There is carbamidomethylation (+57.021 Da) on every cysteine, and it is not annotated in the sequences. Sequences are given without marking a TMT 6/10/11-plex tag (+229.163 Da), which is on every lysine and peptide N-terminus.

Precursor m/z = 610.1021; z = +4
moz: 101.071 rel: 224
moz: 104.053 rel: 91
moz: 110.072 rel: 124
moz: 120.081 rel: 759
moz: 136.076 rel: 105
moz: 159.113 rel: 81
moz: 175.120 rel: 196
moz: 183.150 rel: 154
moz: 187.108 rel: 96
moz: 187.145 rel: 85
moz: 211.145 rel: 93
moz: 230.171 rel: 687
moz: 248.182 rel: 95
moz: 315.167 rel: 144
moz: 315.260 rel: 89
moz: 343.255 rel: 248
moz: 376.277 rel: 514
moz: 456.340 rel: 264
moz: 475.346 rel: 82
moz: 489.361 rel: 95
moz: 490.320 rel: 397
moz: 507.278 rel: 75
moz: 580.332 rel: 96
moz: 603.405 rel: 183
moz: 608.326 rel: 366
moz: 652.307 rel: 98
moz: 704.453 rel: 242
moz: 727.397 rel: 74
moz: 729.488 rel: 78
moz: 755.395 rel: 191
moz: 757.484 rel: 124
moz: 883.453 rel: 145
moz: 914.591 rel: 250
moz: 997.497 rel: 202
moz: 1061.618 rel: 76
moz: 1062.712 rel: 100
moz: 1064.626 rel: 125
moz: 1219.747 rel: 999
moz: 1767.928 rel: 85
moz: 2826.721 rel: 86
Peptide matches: {"YGGTFQNVSVQLPITLNK": "99%"}
Monoisotopic mass: 2436.3782 Da
Mass error: +0.4 ppm
Intensity explained: 62%
Bonds covered: 10 of 17
Species: Homo sapiens
Order taken from the database: Y1-G3, V8-L12, P13-I14
Explained peaks: [(120.081, "immonium F"), (230.171, "intact tag"), (376.277, "y1+"), (490.320, "y2+"), (608.326, "b4+"), (914.591, "y6+"), (704.453, "y4+"), (101.071, "immonium Q"), (997.497, "b7+"), (755.395, "b5+"), (603.405, "y3+"), (183.150, "int. LP-CO"), (883.453, "b6+"), (315.167, "int. SVQ"), (136.076, "immonium Y"), (187.108, "int. VS"), (580.332, "a4+"), (211.145, "int. LP"), (159.113, "int. VS-CO"), (507.278, "b3+"), (727.397, "a5+")]

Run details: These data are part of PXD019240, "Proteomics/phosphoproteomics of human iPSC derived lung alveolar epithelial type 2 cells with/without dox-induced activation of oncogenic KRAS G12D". The sample originates from Homo sapiens. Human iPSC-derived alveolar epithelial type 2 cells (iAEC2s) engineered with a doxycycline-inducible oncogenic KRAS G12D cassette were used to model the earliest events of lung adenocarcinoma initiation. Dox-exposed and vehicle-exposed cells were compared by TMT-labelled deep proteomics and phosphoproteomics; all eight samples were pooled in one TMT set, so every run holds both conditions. The peptides come from proteins digested with trypsin. Spectra from Q Exactive HF-X. Peaks come from MaxQuant's processed lists, in which most multiply charged fragments are given as 1+.